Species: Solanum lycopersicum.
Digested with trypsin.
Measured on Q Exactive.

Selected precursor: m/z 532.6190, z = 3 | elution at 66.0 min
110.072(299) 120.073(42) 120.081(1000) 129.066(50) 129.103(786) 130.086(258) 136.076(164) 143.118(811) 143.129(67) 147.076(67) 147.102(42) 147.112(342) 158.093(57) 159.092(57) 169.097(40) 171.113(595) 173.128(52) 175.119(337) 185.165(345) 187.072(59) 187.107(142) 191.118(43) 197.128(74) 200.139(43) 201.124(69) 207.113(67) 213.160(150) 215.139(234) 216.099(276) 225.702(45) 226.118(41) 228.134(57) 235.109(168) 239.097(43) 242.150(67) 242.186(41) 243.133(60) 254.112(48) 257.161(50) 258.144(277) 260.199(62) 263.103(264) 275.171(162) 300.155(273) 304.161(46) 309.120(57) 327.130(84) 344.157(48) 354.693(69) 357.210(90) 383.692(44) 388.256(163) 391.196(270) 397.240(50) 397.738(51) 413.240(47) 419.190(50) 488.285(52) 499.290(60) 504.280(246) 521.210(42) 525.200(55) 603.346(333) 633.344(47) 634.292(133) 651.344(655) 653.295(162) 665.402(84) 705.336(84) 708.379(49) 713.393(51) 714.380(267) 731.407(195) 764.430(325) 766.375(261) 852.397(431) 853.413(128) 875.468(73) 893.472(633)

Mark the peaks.
y1 147.112
y2 275.171
y3 388.256
y5 603.346
y6 731.407
b2 242.186
b3 357.210
b4 504.280
b5 651.344
b6 766.375
b6++ 383.692
y1-H2O 129.103
y1-NH3 130.086
y2-H2O 257.161
y2-NH3 258.144
y4-NH3 499.290
y6-H2O 713.393
y6-NH3 714.380
b5-H2O 633.344
QSQ internal 344.157
KDF internal 391.196
DFFD internal 525.200
Imm-F 120.081

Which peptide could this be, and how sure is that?
IKDFFDVQSQIQK
Confidence in the match: very high, 99%

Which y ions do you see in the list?
y1, y2, y3, y5 and y6.

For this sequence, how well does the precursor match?
We calculate m/z 532.6191, so the error is -0.2 ppm.

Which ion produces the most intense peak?
For m/z 120.081, the assignment is Imm-F: the immonium ion of phenylalanine.

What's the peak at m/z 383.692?
The ion b6++ accounts for m/z 383.692: the first 6 residues (IKDFFD), charge 2+.